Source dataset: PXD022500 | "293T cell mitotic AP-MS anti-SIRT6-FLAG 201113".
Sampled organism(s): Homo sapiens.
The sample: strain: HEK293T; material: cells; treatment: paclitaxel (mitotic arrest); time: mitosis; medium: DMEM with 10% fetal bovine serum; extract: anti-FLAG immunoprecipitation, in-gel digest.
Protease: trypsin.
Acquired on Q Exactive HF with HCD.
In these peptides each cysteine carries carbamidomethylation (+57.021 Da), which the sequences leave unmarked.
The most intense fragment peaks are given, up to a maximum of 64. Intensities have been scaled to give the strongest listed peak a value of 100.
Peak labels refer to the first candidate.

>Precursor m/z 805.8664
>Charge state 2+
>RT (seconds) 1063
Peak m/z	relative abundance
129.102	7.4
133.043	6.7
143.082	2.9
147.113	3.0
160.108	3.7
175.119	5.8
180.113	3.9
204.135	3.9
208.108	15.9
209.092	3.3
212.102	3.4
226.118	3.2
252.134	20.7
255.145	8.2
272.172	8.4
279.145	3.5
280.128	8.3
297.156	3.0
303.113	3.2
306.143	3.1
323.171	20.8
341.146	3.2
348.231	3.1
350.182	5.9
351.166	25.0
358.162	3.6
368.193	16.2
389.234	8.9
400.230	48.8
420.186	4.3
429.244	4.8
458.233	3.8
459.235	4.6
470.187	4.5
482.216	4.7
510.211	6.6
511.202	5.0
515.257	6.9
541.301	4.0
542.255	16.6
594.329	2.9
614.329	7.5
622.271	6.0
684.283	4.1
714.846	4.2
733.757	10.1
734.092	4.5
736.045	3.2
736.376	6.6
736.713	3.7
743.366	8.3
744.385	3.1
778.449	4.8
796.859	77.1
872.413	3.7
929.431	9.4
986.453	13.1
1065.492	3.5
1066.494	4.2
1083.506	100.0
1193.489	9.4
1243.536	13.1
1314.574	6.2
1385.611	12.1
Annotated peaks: 175.119 -> y1, 272.172 -> y2, 400.230 -> y4, 515.257 -> y5, 614.329 -> y6, 743.366 -> y7, 872.413 -> y8, 929.431 -> y9, 986.453 -> y10, 1083.506 -> y11, 542.255 -> y11++, 1243.536 -> y12, 622.271 -> y12++, 1314.574 -> y13, 1385.611 -> y14, 226.118 -> b2, 297.156 -> b3, 368.193 -> b4, 255.145 -> y2-NH3, 1065.492 -> y11-H2O, 208.108 -> b2-H2O, 209.092 -> b2-NH3, 279.145 -> b3-H2O, 280.128 -> b3-NH3, 350.182 -> b4-H2O, 351.166 -> b4-NH3, 510.211 -> b5-H2O, 511.202 -> b5-NH3, 1193.489 -> b12-H2O, 796.859 -> precursor-H2O++, 143.082 -> AA internal, 212.102 -> PGG internal, 303.113 -> AAC internal, 341.146 -> PGGE internal, 358.162 -> EEV internal, 470.187 -> PGGEE internal, 133.043 -> imm. C(cam), 1066.494 -> y11-H2O isotope
ID: QPAACPGGEEVDGAPR (secure, 99%)
Formula: C65H103N21O25S | Theoretical neutral mass: 1609.7155 Da | Backbone bonds with an ion: 13 of 15 | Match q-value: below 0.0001 | Taxon: Homo sapiens | Neutral mass: 1609.718 Da | Order taken from the database: Q1-P2, G13-A14